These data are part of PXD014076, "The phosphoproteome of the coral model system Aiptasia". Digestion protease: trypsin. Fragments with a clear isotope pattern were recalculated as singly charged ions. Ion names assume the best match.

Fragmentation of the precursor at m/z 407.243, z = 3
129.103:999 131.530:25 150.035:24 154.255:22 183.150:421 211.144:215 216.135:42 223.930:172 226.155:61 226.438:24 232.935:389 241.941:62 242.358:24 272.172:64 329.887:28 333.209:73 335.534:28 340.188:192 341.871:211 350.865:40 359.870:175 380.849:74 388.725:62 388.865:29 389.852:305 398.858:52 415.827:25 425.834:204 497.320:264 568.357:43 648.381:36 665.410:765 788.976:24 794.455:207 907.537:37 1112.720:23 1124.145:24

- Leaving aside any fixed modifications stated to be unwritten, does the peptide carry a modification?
  No modifications to list.

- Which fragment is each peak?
  272.172: y2, 497.320: y4, 568.357: y5, 665.410: y6, 333.209: y6^2, 794.455: y7, 907.537: y8, 335.534: y9^3, 216.135: b2, 648.381: y6-17, 388.725: y7-18^2, 340.188: int PLE

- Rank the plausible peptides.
  1) SKPLEPAPKPR (almost certain, 99%)